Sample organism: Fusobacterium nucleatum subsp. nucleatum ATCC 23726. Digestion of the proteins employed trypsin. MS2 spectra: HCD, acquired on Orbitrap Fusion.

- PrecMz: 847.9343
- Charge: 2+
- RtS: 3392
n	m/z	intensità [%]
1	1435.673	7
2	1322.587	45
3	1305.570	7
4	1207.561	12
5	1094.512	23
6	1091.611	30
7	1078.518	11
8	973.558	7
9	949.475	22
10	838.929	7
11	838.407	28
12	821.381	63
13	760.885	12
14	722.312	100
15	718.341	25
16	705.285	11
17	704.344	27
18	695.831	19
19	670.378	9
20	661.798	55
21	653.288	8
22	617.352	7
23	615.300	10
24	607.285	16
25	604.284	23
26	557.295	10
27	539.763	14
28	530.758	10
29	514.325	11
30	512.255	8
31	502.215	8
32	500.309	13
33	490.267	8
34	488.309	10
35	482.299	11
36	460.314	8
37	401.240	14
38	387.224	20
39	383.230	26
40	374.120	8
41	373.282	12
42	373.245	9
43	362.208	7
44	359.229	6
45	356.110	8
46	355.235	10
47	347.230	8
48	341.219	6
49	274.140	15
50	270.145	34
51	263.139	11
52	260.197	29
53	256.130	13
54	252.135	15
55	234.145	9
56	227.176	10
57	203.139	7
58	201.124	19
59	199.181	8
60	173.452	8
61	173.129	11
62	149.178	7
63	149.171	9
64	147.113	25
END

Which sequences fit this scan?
{"RYSAEDVKEEDILK": "near certain, 99%"}

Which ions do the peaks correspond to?
147.11 is y1, 199.18 is int IL-28, 227.18 is int IL, 260.20 is y2, 356.11 is int EED-18, 373.28 is y3, 374.12 is int EED, 488.31 is y4, 502.22 is int KEED, 530.76 is b9-18^2+, 539.76 is b9^2+, 604.28 is b10^2+, 607.29 is b5, 617.35 is y5, 653.29 is b11-17^2+, 661.80 is b11^2+, 705.29 is b6-17, 718.34 is b12^2+, 722.31 is b6, 760.89 is y13-18^2+, 821.38 is b7, 838.93 is p-18^2+, 949.48 is b8, 973.56 is y8, 1078.52 is b9, 1207.56 is b10, 1305.57 is b11-17, 1322.59 is b11, 1435.67 is b12